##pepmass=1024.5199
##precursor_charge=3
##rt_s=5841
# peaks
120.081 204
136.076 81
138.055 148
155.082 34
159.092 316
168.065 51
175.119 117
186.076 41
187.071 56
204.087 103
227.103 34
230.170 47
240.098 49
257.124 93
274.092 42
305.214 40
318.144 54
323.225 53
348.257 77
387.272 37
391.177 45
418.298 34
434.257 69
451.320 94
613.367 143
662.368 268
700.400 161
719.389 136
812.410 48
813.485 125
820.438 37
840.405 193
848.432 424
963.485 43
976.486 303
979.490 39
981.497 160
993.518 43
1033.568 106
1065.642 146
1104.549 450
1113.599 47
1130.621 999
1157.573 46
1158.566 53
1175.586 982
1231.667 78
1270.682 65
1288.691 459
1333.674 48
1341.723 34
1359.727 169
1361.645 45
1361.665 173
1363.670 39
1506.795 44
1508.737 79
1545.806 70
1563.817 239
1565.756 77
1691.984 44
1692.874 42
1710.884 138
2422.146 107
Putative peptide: [TMTpro]-EVEGEQQAWFGFAGTPGYLSPEVLR
Estimated probability: 99%
Theoretical neutral mass: 3070.5361 Da
Precursor mass error: +0.6 ppm
Cleavages seen: 20 of 24
Protein match: Calcium/calmodulin-dependent protein kinase type II subunit alpha (Camk2a, P11275)
Neutral mass: 3070.538 Da
Cleavage: one end was not made by the enzyme
Order not shown by the fragments: V2-E3, G17-Y18, P21-E22, V23-L24
Interpreted peaks: immonium F at 120.081; immonium Y at 136.076; internal PG at 155.082; immonium W at 159.092; y1 at 175.119; internal EG at 187.071; internal PE at 227.103; internal QQ at 257.124; tag ion at 305.214; internal PGY at 318.144; y3 at 387.272; internal WFG at 391.177; b1 at 434.257; y5 at 613.367; b3 at 662.368; y6 at 700.400; b4 at 719.389; y7 at 813.485; a5 at 820.438; b5 at 848.432; b6 at 976.486; y9 at 1033.568; b7 at 1104.549; y10-NH3 at 1113.599; y10 at 1130.621; b8-H2O at 1157.573; b8-NH3 at 1158.566; b8 at 1175.586; y11 at 1231.667; y12-H2O at 1270.682; y12 at 1288.691; a9 at 1333.674; y13-H2O at 1341.723; y13 at 1359.727; b9 at 1361.665; y14 at 1506.795; b10 at 1508.737; y15-H2O at 1545.806; y15 at 1563.817; b11 at 1565.756; y16-H2O at 1692.874; y16 at 1710.884

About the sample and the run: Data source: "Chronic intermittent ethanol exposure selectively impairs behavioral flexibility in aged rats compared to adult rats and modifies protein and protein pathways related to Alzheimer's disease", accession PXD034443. The sample analysed here came from Rattus norvegicus. Protease used: trypsin. The peptides were measured on Q Exactive HF.